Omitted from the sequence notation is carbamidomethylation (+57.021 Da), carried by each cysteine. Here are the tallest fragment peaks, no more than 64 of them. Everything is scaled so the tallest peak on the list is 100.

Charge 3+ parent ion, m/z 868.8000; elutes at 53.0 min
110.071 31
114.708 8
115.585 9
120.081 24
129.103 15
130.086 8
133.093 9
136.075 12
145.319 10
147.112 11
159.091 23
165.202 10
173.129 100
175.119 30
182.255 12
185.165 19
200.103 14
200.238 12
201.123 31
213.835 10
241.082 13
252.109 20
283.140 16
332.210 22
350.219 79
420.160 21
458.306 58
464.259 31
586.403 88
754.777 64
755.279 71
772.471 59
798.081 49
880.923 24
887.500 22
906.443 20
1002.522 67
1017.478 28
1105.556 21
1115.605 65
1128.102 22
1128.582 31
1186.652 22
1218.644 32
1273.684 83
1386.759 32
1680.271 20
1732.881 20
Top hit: LVHNNEAQQAIISALDDAN[Deamidated]KGIIR
Estimated confidence: 0.99
PTMs: deamidation on N19
Precursor mass error: +4.4 ppm
From protein: Outer dynein arm-docking complex subunit 4 (ODAD4, Q96NG3)
Protein positions: 469-492
Species: Homo sapiens
Order not fixed by the main ion series: L1-V2, N5-Q8, Q9-A10, A18-N19, G21-I23
Annotated peaks:
110.071,imm(H)
173.129,IS-CO internal
175.119,y1
185.165,a2
200.103,AQ internal
201.123,IS internal
252.109,HN internal
332.210,b3-H2O
350.219,b3
458.306,y4
464.259,b4
586.403,y5
772.471,y7
798.081,y22^3
887.500,y8
906.443,b8
1002.522,y9
1017.478,b9-NH3
1105.556,b10
1115.605,y10
1128.102,y21^2
1186.652,y11
1218.644,b11
1273.684,y12
1386.759,y13

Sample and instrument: Species sampled: Homo sapiens. The sample was digested using trypsin. Fragmentation by HCD.